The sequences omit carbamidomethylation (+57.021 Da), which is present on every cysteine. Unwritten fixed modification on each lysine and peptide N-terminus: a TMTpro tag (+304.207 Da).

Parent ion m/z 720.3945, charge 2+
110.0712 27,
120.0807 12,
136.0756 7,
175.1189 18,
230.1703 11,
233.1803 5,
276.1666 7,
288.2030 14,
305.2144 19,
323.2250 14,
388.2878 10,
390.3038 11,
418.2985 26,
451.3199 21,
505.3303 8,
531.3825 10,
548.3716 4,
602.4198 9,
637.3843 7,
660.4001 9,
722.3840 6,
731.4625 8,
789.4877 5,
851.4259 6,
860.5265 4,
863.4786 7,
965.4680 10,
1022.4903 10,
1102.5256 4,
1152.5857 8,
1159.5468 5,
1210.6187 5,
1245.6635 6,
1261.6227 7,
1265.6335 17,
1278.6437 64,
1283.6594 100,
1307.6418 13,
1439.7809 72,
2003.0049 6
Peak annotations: [(1439.7809, "precursor"), (418.2985, "b1"), (305.2144, "intact tag"), (175.1189, "y1"), (288.2030, "y2"), (120.0807, "immonium F"), (390.3038, "a1"), (1022.4903, "y8"), (660.4001, "b3"), (1152.5857, "b7")]
Sequence: INQFSEEIR
Estimated probability: 99%
Mods: only the fixed ones
Error: +0.3 ppm
Intensity explained: 32%
Backbone bonds with an ion: 4 of 8
Protein: Intraflagellar transport 74 homolog (Chlamydomonas) (Ift74, F7FIM8)
Protein's organism: Rattus norvegicus

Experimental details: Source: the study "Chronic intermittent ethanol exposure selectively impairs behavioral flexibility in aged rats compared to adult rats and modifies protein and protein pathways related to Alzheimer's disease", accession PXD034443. Material from Rattus norvegicus was analysed. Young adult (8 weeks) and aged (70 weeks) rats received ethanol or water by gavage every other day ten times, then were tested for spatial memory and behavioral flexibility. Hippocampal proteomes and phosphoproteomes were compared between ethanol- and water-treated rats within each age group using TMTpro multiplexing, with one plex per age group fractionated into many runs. Sample conditions: material: hippocampus; time: young adult (8 weeks old at start); tmt mix: ethanol gavage and water gavage rats; fraction: 21. enzyme=trypsin. The instrument in this experiment was Q Exactive HF.